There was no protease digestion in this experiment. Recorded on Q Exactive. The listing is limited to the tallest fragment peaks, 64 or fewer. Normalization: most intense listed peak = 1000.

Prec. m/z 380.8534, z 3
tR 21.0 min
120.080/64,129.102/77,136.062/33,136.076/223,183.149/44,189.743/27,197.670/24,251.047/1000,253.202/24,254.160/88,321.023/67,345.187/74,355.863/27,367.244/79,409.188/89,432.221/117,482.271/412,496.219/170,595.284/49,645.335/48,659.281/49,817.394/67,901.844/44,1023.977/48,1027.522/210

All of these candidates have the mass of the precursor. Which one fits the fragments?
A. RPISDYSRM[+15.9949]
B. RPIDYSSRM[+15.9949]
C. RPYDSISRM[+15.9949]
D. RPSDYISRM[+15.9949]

RPIDYSSRM[+15.9949] (B). Matched b and y ions by option: 3 for A, 7 for B, 2 for C and 2 for D.

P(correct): 0.99
Peaks accounted for: 136.076 imm Y, 254.160 b2, 345.187 y3-64, 367.244 b3, 409.188 y3, 432.221 y4-64, 482.271 b4, 496.219 y4, 595.284 y5-64, 645.335 b5, 659.281 y5